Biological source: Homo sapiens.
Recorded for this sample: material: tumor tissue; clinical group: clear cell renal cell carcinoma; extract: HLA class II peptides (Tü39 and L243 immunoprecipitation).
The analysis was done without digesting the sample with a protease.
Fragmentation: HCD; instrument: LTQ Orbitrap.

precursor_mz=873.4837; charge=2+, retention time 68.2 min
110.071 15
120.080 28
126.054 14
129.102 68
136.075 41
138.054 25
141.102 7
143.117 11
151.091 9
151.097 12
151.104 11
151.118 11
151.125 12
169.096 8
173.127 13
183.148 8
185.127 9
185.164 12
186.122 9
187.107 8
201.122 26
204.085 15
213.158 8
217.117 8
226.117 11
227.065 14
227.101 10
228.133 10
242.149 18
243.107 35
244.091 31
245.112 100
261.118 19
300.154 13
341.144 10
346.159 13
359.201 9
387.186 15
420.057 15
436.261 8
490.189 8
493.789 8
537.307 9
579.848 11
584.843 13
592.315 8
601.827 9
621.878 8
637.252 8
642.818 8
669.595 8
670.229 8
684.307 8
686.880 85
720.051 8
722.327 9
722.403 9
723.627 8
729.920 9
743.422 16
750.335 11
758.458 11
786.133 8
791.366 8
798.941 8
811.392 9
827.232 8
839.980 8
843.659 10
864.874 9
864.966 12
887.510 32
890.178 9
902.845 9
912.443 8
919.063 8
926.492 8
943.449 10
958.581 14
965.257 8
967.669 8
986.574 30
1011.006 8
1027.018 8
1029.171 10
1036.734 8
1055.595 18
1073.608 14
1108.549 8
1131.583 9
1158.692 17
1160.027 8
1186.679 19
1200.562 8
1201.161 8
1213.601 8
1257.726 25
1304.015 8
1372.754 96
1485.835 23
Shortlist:
  GLKGRVFEVSLADLQN [high, 98%]
Calculated mass: 1744.9472 Da | Precursor mass error: +3.2 ppm | Intensity explained: 40% | Cleavages seen: 8 of 15 | Protein: Small ribosomal subunit protein eS1 (RPS3A, P61247) | Position in protein: 61-76 | Protein's organism: Homo sapiens | Measured neutral mass: 1744.953 Da | Stretches of unproven order: G1-F7, Q15-N16
Explained peaks: 120.080 F immonium; 143.117 a2+; 243.107 y2-H2O+; 244.091 y2-NH3+; 261.118 y2+; 300.154 internal LAD; 387.186 internal SLAD; 493.789 b9++; 537.307 b10++; 584.843 b11-H2O++; 686.880 b13++; 743.422 b14++; 758.458 b7+; 798.941 b15-NH3++; 864.966 precursor-NH3++; 887.510 b8+; 958.581 a9+; 986.574 b9+; 1055.595 b10-H2O+; 1073.608 b10+; 1158.692 a11+; 1186.679 b11+; 1257.726 b12+; 1372.754 b13+; 1485.835 b14+